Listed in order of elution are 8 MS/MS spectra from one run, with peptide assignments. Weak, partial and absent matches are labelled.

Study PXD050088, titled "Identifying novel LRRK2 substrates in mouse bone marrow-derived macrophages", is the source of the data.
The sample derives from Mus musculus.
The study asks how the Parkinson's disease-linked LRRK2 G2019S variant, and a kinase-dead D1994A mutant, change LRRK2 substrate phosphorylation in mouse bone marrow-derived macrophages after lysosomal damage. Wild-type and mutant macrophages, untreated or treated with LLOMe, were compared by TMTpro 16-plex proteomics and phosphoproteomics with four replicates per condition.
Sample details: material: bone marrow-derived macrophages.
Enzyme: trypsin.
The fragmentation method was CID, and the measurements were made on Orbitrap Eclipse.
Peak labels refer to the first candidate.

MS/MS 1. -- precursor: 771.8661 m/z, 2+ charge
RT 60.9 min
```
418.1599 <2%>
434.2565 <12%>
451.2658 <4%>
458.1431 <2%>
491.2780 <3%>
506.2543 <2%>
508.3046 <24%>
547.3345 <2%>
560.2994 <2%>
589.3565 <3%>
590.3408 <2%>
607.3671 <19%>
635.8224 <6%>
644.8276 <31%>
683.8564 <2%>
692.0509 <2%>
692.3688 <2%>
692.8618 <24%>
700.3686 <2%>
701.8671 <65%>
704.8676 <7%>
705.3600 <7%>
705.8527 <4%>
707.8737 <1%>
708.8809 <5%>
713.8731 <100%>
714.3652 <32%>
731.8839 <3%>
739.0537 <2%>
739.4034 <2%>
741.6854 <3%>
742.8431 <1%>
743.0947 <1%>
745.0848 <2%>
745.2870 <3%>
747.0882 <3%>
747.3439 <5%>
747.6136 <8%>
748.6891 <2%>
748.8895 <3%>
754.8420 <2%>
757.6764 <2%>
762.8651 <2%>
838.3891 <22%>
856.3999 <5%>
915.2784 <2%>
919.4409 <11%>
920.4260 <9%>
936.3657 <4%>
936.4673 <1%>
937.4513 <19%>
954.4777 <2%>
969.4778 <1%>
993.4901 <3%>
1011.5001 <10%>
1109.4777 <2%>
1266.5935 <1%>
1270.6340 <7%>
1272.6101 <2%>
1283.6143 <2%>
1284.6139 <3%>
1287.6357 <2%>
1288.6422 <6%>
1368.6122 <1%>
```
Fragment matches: 451.2658 -> y(3); 607.3671 -> y(4); 1109.4777 -> y(8); 434.2565 -> b(1); 491.2780 -> b(2); 936.3657 -> b(5); 1368.6122 -> b(8); 589.3565 -> y(4)-H2O; 590.3408 -> y(4)-NH3; 705.3600 -> y(5)-NH3; 954.4777 -> y(7)-H3PO4; 1011.5001 -> y(8)-H3PO4; 506.2543 -> y(8)-H3PO4++; 560.2994 -> b(3)-H3PO4; 838.3891 -> b(5)-H3PO4; 1270.6340 -> b(8)-H3PO4; 635.8224 -> b(8)-H3PO4++; 762.8651 -> p-H2O++
Best candidate: [+304.2071]-EGS[+79.9663]YDRYLR
Certainty: 0.99

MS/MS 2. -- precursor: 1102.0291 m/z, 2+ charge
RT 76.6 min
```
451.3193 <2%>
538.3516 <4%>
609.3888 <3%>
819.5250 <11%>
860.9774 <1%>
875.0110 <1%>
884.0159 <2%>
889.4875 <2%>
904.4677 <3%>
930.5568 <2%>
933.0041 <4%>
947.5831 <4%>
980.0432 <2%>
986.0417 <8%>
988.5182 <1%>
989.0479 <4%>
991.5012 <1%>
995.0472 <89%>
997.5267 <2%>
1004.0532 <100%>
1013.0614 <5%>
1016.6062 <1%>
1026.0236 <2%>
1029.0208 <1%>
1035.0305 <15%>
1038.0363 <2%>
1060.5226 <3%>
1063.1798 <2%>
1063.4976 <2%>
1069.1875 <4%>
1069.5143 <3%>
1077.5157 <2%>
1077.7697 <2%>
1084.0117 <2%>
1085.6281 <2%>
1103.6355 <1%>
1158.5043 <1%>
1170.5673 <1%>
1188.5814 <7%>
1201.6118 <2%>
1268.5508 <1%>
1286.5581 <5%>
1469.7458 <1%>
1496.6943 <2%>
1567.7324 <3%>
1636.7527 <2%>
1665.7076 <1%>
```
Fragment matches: 451.3193 -> y(1); 538.3516 -> y(2); 609.3888 -> y(3); 819.5250 -> y(5); 947.5831 -> y(6); 1201.6118 -> y(8); 860.9774 -> y(10)++; 889.4875 -> y(11)++; 933.0041 -> y(12)++; 997.5267 -> y(13)++; 1665.7076 -> b(12); 930.5568 -> y(6)-NH3; 1016.6062 -> y(7)-H3PO4; 1103.6355 -> y(8)-H3PO4; 884.0159 -> y(12)-H3PO4++; 988.5182 -> y(13)-H2O++; 904.4677 -> b(6)-H3PO4; 991.5012 -> b(7)-H3PO4; 1158.5043 -> b(8)-H3PO4; 1286.5581 -> b(9)-H3PO4; 1496.6943 -> b(11)-H3PO4; 1567.7324 -> b(12)-H3PO4
Best candidate: [+42.0106]-S[+79.9663]ESGSK[+304.2071]SS[+79.9663]QPLASK[+304.2071]
Certainty: 0.95

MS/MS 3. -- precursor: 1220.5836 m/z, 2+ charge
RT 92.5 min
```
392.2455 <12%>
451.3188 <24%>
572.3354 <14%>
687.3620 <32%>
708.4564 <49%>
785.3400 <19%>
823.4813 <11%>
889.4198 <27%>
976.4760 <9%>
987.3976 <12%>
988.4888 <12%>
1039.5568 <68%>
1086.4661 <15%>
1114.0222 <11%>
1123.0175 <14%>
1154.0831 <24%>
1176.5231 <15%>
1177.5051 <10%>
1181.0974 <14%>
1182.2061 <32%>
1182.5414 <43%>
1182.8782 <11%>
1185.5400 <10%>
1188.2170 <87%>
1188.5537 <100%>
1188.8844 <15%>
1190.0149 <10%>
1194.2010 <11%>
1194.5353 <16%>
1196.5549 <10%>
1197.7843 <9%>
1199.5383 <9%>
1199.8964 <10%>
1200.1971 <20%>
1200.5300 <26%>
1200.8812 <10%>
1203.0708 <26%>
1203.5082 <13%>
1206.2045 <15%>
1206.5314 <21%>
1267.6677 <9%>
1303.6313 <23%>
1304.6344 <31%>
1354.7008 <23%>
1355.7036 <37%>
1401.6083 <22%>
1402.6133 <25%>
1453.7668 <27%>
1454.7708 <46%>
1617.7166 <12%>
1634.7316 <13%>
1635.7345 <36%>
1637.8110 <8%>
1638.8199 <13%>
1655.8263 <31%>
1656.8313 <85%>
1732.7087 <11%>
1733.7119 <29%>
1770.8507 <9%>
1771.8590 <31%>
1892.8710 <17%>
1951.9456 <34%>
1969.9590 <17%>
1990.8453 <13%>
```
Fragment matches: 451.3188 -> y(1); 708.4564 -> y(4); 823.4813 -> y(5); 1039.5568 -> y(7); 1267.6677 -> y(9); 1354.7008 -> y(10); 1453.7668 -> y(11); 1655.8263 -> y(13); 1770.8507 -> y(14); 392.2455 -> b(1); 785.3400 -> b(4); 987.3976 -> b(6); 1086.4661 -> b(7); 1401.6083 -> b(10); 1732.7087 -> b(13); 1637.8110 -> y(13)-H2O; 572.3354 -> b(3)-H3PO4; 687.3620 -> b(4)-H3PO4; 889.4198 -> b(6)-H3PO4; 988.4888 -> b(7)-H3PO4; 1303.6313 -> b(10)-H3PO4; 1634.7316 -> b(13)-H3PO4; 1304.6344 -> b(10)-H3PO4 M+1; 1355.7036 -> y(10) M+1; 1402.6133 -> b(10) M+1; 1454.7708 -> y(11) M+1; 1638.8199 -> y(13)-H2O M+1
Best candidate: [+304.2071]-SPT[+79.9663]DSDVSLDSEDSGLK[+304.2071]
Certainty: 0.65
Alternative assignments: [+304.2071]-S[+79.9663]PTDSDVSLDSEDSGLK[+304.2071] (confidence 0.35)
Too few site-determining ions to place the modification firmly.

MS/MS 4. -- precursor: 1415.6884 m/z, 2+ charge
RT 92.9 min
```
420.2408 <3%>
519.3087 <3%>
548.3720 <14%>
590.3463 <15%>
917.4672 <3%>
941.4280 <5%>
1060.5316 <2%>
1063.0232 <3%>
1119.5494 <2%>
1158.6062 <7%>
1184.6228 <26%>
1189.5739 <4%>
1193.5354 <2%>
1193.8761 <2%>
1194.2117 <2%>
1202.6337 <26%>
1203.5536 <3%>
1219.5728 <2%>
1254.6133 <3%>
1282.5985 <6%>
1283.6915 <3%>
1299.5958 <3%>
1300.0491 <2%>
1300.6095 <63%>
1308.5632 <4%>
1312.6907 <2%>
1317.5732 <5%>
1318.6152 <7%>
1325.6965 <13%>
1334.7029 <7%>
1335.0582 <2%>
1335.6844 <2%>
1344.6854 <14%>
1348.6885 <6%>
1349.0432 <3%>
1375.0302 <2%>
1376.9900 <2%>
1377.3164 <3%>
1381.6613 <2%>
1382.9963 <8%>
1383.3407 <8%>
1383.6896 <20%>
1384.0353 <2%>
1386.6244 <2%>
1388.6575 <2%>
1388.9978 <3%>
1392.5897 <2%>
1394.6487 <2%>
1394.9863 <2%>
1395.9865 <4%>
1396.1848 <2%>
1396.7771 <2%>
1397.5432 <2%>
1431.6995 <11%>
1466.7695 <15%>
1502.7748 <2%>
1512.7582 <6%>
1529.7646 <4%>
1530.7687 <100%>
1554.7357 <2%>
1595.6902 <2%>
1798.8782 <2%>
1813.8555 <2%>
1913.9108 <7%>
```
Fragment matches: 548.3720 -> y(2); 917.4672 -> y(5); 1203.5536 -> y(8); 1300.6095 -> y(9); 1512.7582 -> y(11); 420.2408 -> b(1); 519.3087 -> b(2); 590.3463 -> b(3); 1060.5316 -> b(7); 1189.5739 -> b(8); 1318.6152 -> b(9); 1431.6995 -> b(10); 1530.7687 -> b(11); 1798.8782 -> b(14); 1913.9108 -> b(15); 1202.6337 -> y(9)-H3PO4; 1282.5985 -> y(9)-H2O; 1381.6613 -> y(10)-H2O; 1254.6133 -> b(9)-CH4SO; 1466.7695 -> b(11)-CH4SO; 1502.7748 -> a(11); 1383.6896 -> p-CH4SO++
Best candidate: [+304.2071]-DVAPPM[+15.9949]EEEIVPGNDTTS[+79.9663]PK[+304.2071]
Certainty: 0.85
Alternative assignments: [+304.2071]-DVAPPM[+15.9949]EEEIVPGNDTT[+79.9663]SPK[+304.2071] (confidence 0.05); [+304.2071]-DVAPPM[+15.9949]EEEIVPGNDT[+79.9663]TSPK[+304.2071] (confidence 0.05)
Too few site-determining ions to place the modification firmly.

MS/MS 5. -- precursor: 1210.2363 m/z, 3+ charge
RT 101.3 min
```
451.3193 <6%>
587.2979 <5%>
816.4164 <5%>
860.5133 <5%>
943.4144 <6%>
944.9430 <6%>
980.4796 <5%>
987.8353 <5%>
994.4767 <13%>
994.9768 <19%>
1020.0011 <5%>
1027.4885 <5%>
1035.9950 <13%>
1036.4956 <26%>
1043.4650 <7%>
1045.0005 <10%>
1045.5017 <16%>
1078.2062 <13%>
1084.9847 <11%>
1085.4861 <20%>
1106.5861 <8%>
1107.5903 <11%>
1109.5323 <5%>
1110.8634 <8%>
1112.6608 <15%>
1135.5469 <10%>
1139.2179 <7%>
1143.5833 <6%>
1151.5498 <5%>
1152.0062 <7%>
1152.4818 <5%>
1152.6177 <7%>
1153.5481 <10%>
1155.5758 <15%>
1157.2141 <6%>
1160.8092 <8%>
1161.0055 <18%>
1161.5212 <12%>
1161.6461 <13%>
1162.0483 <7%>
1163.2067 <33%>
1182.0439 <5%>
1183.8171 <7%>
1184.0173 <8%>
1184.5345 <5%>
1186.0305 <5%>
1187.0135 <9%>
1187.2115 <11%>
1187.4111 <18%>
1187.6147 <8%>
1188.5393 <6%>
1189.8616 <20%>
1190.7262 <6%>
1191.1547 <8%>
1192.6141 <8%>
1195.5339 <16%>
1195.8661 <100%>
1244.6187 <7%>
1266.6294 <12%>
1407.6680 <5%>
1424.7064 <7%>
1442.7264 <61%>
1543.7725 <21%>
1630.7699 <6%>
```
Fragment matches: 816.4164 -> y(7); 587.2979 -> y(10)++; 1244.6187 -> y(11); 1442.7264 -> y(13); 1543.7725 -> y(14); 1182.0439 -> y(22)++; 943.4144 -> b(9); 1153.5481 -> b(11); 1266.6294 -> b(12); 1424.7064 -> b(14); 1043.4650 -> b(20)++; 1155.5758 -> y(10)-H2O; 1135.5469 -> b(11)-H2O; 1407.6680 -> b(14)-NH3; 1630.7699 -> b(16)-H2O; 944.9430 -> b(19)-H3PO4++; 994.4767 -> b(20)-H3PO4++; 1045.0005 -> b(21)-H3PO4++; 1084.9847 -> b(21)-H2O++; 1085.4861 -> b(21)-NH3++; 1184.5345 -> b(23)-NH3++; 994.9768 -> b(20)-H3PO4++ M+1; 1045.5017 -> b(21)-H3PO4++ M+1
Best candidate: [+42.0106]-AADGVDERSPLLSASHS[+79.9663]GNVTPTAPPYLQESSPR
Certainty: 0.45
Alternative assignments: [+42.0106]-AADGVDERSPLLSAS[+79.9663]HSGNVTPTAPPYLQESSPR (confidence 0.30); [+42.0106]-AADGVDERSPLLS[+79.9663]ASHSGNVTPTAPPYLQESSPR (confidence 0.15)
Too few site-determining ions to place the modification firmly.

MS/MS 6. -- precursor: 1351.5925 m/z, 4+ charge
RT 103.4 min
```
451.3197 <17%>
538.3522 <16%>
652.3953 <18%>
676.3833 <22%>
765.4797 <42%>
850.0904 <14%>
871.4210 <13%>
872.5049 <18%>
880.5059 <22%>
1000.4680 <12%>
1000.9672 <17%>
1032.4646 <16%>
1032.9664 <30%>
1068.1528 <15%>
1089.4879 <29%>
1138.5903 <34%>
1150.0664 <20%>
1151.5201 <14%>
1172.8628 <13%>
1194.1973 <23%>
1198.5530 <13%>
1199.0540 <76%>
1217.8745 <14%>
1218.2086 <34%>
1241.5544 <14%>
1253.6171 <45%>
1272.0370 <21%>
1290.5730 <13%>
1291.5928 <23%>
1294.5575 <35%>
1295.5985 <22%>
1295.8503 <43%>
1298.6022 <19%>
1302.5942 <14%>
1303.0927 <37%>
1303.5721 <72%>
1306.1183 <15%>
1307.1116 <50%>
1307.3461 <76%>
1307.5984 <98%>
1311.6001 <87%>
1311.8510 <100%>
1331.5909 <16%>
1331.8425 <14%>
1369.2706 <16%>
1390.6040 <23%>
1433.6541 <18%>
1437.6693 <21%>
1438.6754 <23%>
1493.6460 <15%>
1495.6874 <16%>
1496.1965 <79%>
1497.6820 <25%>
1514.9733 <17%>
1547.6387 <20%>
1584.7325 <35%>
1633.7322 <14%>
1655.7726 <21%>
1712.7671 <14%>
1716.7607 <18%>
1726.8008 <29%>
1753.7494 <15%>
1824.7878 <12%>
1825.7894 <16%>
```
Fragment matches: 451.3197 -> y(1); 538.3522 -> y(2); 652.3953 -> y(3); 765.4797 -> y(4); 880.5059 -> y(5); 1138.5903 -> y(7); 1253.6171 -> y(8); 1753.7494 -> y(12); 1824.7878 -> y(13); 676.3833 -> b(3); 872.5049 -> b(5); 1497.6820 -> b(10); 1032.4646 -> b(15)++; 1306.1183 -> b(17)++; 1437.6693 -> y(10)-H3PO4; 1584.7325 -> y(11)-H3PO4; 1655.7726 -> y(12)-H3PO4; 1726.8008 -> y(13)-H3PO4; 1716.7607 -> b(24)-H2O++; 1032.9664 -> b(15)++ M+1; 1438.6754 -> y(10)-H3PO4 M+1; 1825.7894 -> y(13) M+1
Best candidate: [+304.2071]-IEEPVSM[+15.9949]EM[+15.9949]DNHLSDK[+304.2071]DESC[+57.0215]YDNAEAAFS[+79.9663]DDEEDLNSK[+304.2071]
Certainty: 0.85
Alternative assignments: something else (confidence 0.15)

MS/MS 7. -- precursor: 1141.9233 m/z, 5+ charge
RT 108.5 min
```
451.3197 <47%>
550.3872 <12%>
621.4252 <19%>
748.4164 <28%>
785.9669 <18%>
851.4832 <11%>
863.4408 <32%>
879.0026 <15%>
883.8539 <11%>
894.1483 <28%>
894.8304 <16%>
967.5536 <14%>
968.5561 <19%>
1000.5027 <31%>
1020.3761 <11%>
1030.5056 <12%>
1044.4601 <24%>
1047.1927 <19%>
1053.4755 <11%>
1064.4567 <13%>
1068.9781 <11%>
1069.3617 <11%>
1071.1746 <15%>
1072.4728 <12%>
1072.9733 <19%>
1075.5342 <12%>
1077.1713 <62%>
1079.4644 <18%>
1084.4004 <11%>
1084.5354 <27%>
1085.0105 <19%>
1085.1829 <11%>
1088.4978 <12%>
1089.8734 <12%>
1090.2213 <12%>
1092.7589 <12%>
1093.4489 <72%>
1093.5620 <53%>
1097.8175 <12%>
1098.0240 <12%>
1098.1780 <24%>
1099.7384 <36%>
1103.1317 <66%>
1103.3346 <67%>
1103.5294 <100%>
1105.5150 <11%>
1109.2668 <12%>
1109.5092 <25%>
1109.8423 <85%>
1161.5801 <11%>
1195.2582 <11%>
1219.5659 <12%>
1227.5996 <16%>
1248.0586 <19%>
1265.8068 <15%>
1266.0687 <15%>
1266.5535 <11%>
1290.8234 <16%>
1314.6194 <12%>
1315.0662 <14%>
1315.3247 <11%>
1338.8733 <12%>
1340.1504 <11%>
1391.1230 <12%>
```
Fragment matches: 451.3197 -> y(1); 550.3872 -> y(2); 621.4252 -> y(3); 785.9669 -> y(9)++; 879.0026 -> y(11)++; 851.4832 -> y(15)+++; 1103.5294 -> y(21)+++; 748.4164 -> b(4); 863.4408 -> b(5); 1000.5027 -> b(6); 883.8539 -> b(12)++; 1072.4728 -> b(16)-H3PO4++; 1072.9733 -> b(16)-H3PO4++ M+1
Best candidate: [+304.2071]-SQLDDHPES[+79.9663]DEENFVDVGDDS[+79.9663]DDEK[+304.2071]FTDADK[+304.2071]ETATDAVK[+304.2071]
Certainty: 0.50
Alternative assignments: [+304.2071]-SQLDDHPES[+79.9663]DEENFVDVGDDSDDEK[+304.2071]FT[+79.9663]DADK[+304.2071]ETATDAVK[+304.2071] (confidence 0.15); [+304.2071]-SQLDDHPES[+79.9663]DEENFVDVGDDSDDEK[+304.2071]FTDADK[+304.2071]ETAT[+79.9663]DAVK[+304.2071] (confidence 0.15); something else (confidence 0.20)
Too few site-determining ions to place the modification firmly.

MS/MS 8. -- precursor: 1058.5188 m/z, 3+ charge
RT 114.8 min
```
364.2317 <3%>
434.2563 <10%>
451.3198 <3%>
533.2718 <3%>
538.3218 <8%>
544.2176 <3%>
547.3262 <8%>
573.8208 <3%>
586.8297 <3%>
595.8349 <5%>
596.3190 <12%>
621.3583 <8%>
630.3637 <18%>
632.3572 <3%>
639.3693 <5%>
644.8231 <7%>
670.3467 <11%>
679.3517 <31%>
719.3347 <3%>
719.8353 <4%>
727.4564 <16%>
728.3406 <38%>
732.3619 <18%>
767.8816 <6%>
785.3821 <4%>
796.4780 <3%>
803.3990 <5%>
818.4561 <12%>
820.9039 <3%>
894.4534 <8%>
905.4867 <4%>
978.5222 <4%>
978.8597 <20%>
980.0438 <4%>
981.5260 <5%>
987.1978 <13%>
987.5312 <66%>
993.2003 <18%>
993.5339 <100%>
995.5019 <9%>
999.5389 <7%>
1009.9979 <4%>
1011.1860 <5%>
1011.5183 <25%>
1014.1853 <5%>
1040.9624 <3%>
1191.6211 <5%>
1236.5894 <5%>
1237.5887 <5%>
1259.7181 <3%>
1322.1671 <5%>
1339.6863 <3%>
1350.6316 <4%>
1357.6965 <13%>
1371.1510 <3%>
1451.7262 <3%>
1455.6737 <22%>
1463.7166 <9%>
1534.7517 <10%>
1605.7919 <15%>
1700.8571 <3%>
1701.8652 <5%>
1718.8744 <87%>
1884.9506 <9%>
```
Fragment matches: 727.4564 -> y(6); 364.2317 -> y(6)++; 894.4534 -> y(7); 995.5019 -> y(8); 1191.6211 -> y(10); 596.3190 -> y(10)++; 1455.6737 -> y(12); 728.3406 -> y(12)++; 434.2563 -> b(1); 632.3572 -> b(3); 818.4561 -> b(5); 905.4867 -> b(6); 1236.5894 -> b(9); 1350.6316 -> b(10); 1463.7166 -> b(11); 1534.7517 -> b(12); 1605.7919 -> b(13); 1718.8744 -> b(14); 796.4780 -> y(7)-H3PO4; 547.3262 -> y(10)-H3PO4++; 1357.6965 -> y(12)-H3PO4; 679.3517 -> y(12)-H3PO4++; 719.3347 -> y(12)-H2O++; 1700.8571 -> b(14)-H2O; 1884.9506 -> b(16)-H3PO4; 719.8353 -> y(12)-H2O++ M+1; 1237.5887 -> b(9) M+1; 1701.8652 -> b(14)-H2O M+1
Best candidate: [+304.2071]-EPTSVSDSENIAAIPS[+79.9663]PVTS[+79.9663]PVLSRR
Certainty: 0.98